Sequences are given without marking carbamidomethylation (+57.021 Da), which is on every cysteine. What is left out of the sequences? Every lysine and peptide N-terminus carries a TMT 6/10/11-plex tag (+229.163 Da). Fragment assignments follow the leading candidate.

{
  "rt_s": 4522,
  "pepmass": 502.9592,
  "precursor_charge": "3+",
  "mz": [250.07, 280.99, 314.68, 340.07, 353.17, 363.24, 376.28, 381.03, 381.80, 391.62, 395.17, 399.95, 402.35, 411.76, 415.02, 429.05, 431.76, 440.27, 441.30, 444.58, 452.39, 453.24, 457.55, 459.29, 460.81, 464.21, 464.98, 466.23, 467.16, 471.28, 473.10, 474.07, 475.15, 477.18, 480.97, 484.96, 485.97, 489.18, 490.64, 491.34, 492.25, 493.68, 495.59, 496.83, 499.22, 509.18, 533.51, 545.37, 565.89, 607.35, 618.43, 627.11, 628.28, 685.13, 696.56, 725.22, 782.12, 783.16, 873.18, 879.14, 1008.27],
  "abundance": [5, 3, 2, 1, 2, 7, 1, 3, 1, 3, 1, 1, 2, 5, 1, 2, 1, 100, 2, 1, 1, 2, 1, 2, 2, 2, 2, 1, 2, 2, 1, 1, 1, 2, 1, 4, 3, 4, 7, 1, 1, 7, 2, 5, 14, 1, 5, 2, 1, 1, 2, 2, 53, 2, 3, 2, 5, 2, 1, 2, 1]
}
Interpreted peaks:
440.27	y7++
628.28	b4+
499.22	y4+ or b3+
363.24	b5++
782.12	y6+
411.76	b6++
391.62	y6++
725.22	b5+
879.14	y7+
783.16	y6+ M+1
Best candidate: VAVEPPWPLNR (99%)
Calculated mass: 1505.8557 Da; Error: +0.0 ppm; Bond coverage: 3 of 10; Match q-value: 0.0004; Protein: Alpha-tubulin N-acetyltransferase 1 (Atat1, Q8K341); Position in protein: 245-255; Organism: Mus musculus; Order taken from the database: V1-E4, W7-R11

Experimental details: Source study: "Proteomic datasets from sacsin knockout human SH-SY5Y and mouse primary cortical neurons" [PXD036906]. Derived from Mus musculus. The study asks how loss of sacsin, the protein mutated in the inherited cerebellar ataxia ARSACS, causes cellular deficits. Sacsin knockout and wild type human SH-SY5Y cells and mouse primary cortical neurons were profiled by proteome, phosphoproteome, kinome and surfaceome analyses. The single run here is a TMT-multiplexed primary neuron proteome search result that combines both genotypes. Proteolytic enzyme: trypsin. The peptide ions were fragmented by CID. Low-resolution MS/MS; allow 0.5 m/z on fragment masses.